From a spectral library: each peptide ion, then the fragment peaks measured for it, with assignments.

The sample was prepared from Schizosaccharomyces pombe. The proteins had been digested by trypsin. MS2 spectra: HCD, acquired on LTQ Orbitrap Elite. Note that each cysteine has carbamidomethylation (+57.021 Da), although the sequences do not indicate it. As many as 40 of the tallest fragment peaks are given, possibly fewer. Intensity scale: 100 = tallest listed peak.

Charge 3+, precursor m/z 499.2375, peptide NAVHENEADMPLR
- 129.102   53
- 141.066   5
- 147.113   6
- 158.092   23 (a2)
- 175.119   11 (y1)
- 186.087   13 (b2)
- 193.132   17 (y3^2)
- 219.080   6
- 237.135   5 (VH internal)
- 242.187   11
- 258.651   5 (y4^2)
- 383.677   9
- 385.255   100 (y3)
- 386.214   6
- 389.162   6 (b7-NH3^2)
- 397.674   18 (b7^2)
- 441.721   26
- 490.706   9 (b9^2)
- 516.296   54 (y4)
- 606.276   16 (y10^2)
- 609.263   6
- 625.298   8
- 631.323   90 (y5)
- 655.811   16 (y11^2)
- 656.312   16 (y11^2 iso1)
- 665.300   13 (b6)
- 691.331   8 (y12^2)
- 691.829   11 (y12^2 iso1)
- 696.822   6
- 702.359   23 (y6)
- 736.324   7
- 754.340   57
- 760.288   6
- 777.318   9 (b7-NH3)
- 794.343   31 (b7)
- 865.377   5 (b8)
- 882.435   20
- 963.378   9 (b9-NH3)
- 980.406   21 (b9)
- 1074.497   6 (y9)
Conf.: high, 99%

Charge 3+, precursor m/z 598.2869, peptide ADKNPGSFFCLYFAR
- 120.080   85 (immonium F)
- 129.102   9
- 133.043   19 (immonium C(cam))
- 136.075   8 (immonium Y)
- 165.102   8
- 175.118   7 (y1)
- 187.071   8 (b2)
- 246.128   7
- 246.155   8 (y2)
- 278.647   7 (y4^2)
- 308.105   7 (FC internal)
- 386.195   7
- 393.223   39 (y3)
- 395.198   13
- 400.191   6 (b8-H2O^2)
- 409.193   7 (b8^2)
- 415.205   16 (y6^2)
- 429.209   14 (b4)
- 468.734   8
- 482.727   7 (b9^2)
- 488.739   14 (y7^2)
- 517.238   7
- 556.287   100 (y4)
- 562.742   7 (b10^2)
- 652.307   11 (b7-H2O)
- 653.290   6 (b7-NH3)
- 669.371   81 (y5)
- 670.291   15
- 682.826   13 (y11^2)
- 799.372   9 (b8-H2O)
- 800.354   8 (b8-NH3)
- 803.898   7 (y13^2)
- 817.382   36 (b8)
- 829.401   96 (y6)
- 861.413   7 (y14^2)
- 964.449   17 (b9)
- 976.470   41 (y7)
- 1033.463   6
- 1123.524   6
- 1124.489   11 (b10)
Conf.: high, 99%